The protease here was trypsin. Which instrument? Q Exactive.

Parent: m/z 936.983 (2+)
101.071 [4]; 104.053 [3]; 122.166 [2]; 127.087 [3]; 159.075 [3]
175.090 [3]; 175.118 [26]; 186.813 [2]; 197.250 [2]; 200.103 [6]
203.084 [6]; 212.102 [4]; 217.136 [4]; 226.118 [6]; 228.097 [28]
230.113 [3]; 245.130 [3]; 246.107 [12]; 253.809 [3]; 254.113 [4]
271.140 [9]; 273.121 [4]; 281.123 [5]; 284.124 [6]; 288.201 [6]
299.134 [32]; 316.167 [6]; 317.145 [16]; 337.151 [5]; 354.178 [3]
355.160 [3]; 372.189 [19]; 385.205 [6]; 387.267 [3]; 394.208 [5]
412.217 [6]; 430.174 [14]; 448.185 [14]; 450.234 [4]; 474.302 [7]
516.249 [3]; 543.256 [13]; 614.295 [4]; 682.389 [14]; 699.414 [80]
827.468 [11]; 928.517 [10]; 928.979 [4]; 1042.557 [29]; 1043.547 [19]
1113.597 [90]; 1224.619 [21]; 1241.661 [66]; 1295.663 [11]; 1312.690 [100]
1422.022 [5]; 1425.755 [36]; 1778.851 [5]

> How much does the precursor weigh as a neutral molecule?
Mass (neutral) 1871.951 Da, computed as (m/z − 1.00728) × 2.

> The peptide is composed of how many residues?
18 residues long.

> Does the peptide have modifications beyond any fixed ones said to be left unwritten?
Modifications to report: none.

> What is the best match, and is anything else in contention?
SGTAMLAQANTQPQSVIR - 0.99

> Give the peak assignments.
101.071 is imm Q, 104.053 is imm M, 159.075 is internal-GT, 175.090 is internal-AM-CO, 175.118 is y1, 200.103 is internal-AQ, 203.084 is internal-AM, 212.102 is internal-TQ-H2O, 217.136 is internal-ML-CO, 226.118 is internal-QP, 228.097 is b3-H2O, 230.113 is internal-TQ, 245.130 is internal-ML, 246.107 is b3, 271.140 is internal-AQA, 288.201 is y2, 299.134 is b4-H2O, 316.167 is internal-AML, 317.145 is b4, 354.178 is internal-QPQ, 387.267 is y3, 412.217 is internal-PQSV, 430.174 is b5-H2O, 448.185 is b5, 474.302 is y4, 543.256 is b6-H2O, 614.295 is b7-H2O, 682.389 is y6-NH3, 699.414 is y6, 827.468 is y7, 928.517 is y8, 1042.557 is y9, 1113.597 is y10, 1224.619 is y11-NH3, 1241.661 is y11, 1295.663 is y12-NH3, 1312.690 is y12

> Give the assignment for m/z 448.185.
m/z 448.185, ion b5, the first 5 residues (SGTAM), charge 1+.

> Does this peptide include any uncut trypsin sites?
No site was missed.

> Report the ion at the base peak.
What appears at m/z 1312.690 is y12, namely the last 12 residues (AQANTQPQSVIR), charge 1+.